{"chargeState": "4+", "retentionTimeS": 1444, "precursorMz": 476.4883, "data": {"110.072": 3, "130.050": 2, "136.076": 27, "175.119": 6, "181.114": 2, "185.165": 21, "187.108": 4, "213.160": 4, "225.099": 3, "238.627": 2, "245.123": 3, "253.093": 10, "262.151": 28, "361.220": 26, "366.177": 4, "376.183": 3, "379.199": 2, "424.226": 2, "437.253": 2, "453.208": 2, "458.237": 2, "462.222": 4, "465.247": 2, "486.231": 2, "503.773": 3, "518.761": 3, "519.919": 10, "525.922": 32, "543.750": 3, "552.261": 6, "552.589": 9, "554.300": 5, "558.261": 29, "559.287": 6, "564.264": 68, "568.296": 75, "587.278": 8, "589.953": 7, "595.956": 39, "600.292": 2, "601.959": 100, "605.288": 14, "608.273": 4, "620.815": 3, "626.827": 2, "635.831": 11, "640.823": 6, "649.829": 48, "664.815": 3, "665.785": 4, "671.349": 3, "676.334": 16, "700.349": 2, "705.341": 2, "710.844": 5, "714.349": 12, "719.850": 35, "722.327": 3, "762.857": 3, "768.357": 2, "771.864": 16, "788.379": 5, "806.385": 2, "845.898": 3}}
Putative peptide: VIDHSGARLGEYEDVSR (very strong, 99%)
Molecular formula: C80H127N25O29
Theoretical neutral mass: 1901.9232 Da
Precursor error: +0.5 ppm
Observed mass: 1901.924 Da
Matched peaks: 110.072 immonium H, 136.076 immonium Y, 175.119 y1, 181.114 y3^2, 185.165 a2, 187.108 VS internal, 213.160 b2, 225.099 HS internal, 238.627 y4^2, 245.123 y2-NH3, 253.093 DH internal, 262.151 y2, 361.220 y3, 366.177 IDH internal, 379.199 b11^3, 437.253 a4, 453.208 IDHS internal, 458.237 y4-H2O, 465.247 b4, 503.773 b10^2, 525.922 y14^3, 559.287 b11-H2O^2, 564.264 y15^3, 568.296 b11^2, 587.278 y5-H2O, 601.959 y16^3, 605.288 y5, 640.823 b12-H2O^2, 649.829 b12^2, 676.334 y12^2, 705.341 b13-H2O^2, 710.844 y13-H2O^2, 714.349 b13^2, 719.850 y13^2, 762.857 b14-H2O^2, 768.357 y6, 771.864 b14^2, 788.379 y14^2, 845.898 y15^2

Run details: Sample details: run type: standard. Fragmentation technique: HCD. Material: synthetic peptides.